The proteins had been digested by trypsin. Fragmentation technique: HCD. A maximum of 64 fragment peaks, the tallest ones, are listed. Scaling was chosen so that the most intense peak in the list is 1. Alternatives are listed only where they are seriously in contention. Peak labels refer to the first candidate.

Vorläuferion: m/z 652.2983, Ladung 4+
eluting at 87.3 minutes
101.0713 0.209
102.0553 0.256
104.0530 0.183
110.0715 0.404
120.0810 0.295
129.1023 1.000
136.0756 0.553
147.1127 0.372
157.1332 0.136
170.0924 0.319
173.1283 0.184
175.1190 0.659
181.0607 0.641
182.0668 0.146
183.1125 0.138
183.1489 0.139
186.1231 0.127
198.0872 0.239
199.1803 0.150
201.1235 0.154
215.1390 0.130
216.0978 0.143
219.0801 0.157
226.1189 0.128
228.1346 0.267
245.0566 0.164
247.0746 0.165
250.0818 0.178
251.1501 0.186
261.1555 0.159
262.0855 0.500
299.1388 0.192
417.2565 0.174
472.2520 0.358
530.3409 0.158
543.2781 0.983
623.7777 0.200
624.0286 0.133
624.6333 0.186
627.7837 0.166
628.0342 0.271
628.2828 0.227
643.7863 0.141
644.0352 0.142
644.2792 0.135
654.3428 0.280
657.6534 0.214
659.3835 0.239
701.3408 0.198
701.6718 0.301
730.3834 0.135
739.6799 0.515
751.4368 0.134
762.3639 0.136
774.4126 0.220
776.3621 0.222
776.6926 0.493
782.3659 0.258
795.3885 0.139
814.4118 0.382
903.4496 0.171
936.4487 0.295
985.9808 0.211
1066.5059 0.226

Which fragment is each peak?
y12+++ = 543.2781; y1 = 175.1190; imm Y = 136.0756; y17+++ = 739.6799; b2 = 262.0855; y12++ = 814.4118; y16+++ M+1 = 701.6718; y14++ = 936.4487; y18+++ = 782.3659; imm E = 102.0553; y5 = 659.3835; b2-CH4SO = 198.0872; y6 = 774.4126; y15+++ = 657.6534; y15++ = 985.9808; imm Q = 101.0713; y16+++ = 701.3408; y14+++ = 624.6333; imm M = 104.0530; y3 = 417.2565; y7 = 903.4496; b2-NH3 = 245.0566; y4 = 530.3409

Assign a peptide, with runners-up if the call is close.
NM[Oxidation]QDMVEDYRNKYEDEINKR - 98%

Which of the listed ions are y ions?
y1, y3, y4, y5, y6, y7, y12, y14, y15, y16, y17 and y18.